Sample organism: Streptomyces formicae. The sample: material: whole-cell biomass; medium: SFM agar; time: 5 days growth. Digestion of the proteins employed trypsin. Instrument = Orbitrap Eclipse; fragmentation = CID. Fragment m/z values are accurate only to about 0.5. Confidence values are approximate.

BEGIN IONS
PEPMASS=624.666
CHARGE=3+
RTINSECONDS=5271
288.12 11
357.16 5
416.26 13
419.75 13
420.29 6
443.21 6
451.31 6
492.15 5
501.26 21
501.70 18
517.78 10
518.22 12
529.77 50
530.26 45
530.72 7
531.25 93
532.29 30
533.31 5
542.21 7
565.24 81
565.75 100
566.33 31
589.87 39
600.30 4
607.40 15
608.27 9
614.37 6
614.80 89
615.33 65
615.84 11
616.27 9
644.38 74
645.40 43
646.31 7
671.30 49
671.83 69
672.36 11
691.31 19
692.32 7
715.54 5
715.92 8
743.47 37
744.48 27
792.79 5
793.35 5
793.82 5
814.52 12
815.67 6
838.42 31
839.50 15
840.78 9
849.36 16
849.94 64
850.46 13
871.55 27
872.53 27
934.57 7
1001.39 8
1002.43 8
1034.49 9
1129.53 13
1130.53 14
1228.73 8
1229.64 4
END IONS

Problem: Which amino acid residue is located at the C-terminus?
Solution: Arginine (R).

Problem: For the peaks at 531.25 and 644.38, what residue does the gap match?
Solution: The residue matching the gap of 113.13 is leucine or isoleucine (L/I), residue mass 113.08.

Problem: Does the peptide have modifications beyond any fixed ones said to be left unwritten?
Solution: Yes, it is modified: a TMTpro tag on the N-terminus.

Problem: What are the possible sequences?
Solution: (+304.21)-EQEFYGAVLDQLR
Confidence: almost certain, 99%

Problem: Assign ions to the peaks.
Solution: 565.75 = b7^2; 531.25 = y4; 614.80 = b8^2; 644.38 = y5; 671.83 = b9^2; 529.77 = b6^2; 743.47 = y6; 838.42 = b4; 532.29 = y4 isotope; 871.55 = y8; 501.26 = b5^2; 691.31 = b3; 849.36 = b12^2; 839.50 = b4 isotope; 419.75 = b4^2; 1129.53 = b7; 416.26 = y3; 814.52 = y7; 518.22 = y9^2; 288.12 = y2; 1034.49 = y9; 1001.39 = b5; 1228.73 = b8; 692.32 = b3 isotope; 815.67 = y7 isotope; 793.35 = b11^2; 1229.64 = b8 isotope

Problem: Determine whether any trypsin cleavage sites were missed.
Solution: Missed sites: 0.

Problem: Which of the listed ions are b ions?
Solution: b3, b4, b5, b6, b7, b8, b9, b11 and b12.

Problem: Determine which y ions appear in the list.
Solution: y2, y3, y4, y5, y6, y7, y8 and y9.